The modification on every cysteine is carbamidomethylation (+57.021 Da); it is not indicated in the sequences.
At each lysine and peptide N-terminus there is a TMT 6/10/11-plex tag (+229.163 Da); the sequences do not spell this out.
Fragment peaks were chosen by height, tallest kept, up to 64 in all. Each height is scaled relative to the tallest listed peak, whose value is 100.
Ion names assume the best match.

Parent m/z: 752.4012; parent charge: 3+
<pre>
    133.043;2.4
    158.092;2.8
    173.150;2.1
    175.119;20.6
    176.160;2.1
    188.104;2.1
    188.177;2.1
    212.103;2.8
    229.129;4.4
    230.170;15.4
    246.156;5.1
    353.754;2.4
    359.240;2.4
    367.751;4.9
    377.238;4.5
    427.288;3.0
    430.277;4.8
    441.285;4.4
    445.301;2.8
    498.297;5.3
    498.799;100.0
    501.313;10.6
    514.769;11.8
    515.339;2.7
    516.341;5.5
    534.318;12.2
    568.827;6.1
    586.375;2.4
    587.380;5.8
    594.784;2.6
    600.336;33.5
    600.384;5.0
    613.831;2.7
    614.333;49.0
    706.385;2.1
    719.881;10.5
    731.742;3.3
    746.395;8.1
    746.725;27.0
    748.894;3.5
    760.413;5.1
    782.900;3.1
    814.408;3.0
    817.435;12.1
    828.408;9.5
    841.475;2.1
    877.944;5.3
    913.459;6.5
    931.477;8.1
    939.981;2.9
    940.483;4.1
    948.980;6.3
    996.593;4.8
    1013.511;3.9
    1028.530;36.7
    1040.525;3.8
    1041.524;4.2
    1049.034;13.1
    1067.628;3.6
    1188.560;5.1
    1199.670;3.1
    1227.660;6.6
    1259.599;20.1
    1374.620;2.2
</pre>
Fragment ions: 175.119 = y1 +R, 246.156 = y2 +A, 359.240 = y3 +I, 430.277 = y4 +A, 501.313 = y5 +A, 600.384 = y6 +V, 760.413 = y7 +C, 817.435 = y8 +G, 931.477 = y9 +N, 1028.530 = y10 +P, 514.769 = y10++, 1188.560 = y11 +C, 594.784 = y11++, 1259.599 = y12 +A, 1374.620 = y13 +D, 939.981 = y15++ +KF, 377.238 = b1 +F, 367.751 = b2++ +K, 441.285 = b3++ +F, 996.593 = b4 +D, 498.799 = b4++, 1067.628 = b5 +A, 534.318 = b5++, 1227.660 = b6 +C, 614.333 = b6++, 719.881 = b8++ +PN, 828.408 = b10++ +GC, 877.944 = b11++ +V, 913.459 = b12++ +A, 948.980 = b13++ +A, 158.092 = y1-NH3, 229.129 = y2-NH3, 1199.670 = a6, 746.395 = parent-H2O+++, 746.725 = parent-NH3+++, 212.103 = internal-PN, 133.043 = imm(C(cam)), 230.170 = whole tag, 940.483 = y15++ isotope
Peptide: FKFDACPNGCVAAIAR, near certain, 99%
Mods: only the fixed ones
Molecular formula: C94[13C]8H161N25[15N]2O26S2
Theoretical neutral mass: 2254.1757 Da
Precursor mass error: +2.7 ppm
Cleavages seen: 15 of 15
Protein's organism: Oceanidesulfovibrio marinus
Measured neutral mass: 2254.182 Da

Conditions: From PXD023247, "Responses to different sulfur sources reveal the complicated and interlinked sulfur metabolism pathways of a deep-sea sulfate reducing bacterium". Sample source (organism): Oceanidesulfovibrio marinus. Experimental condition: run type: fraction series; strain: CS1; material: cells. Protein cleavage by trypsin. The instrument was Q Exactive Plus, and the fragmentation method was HCD.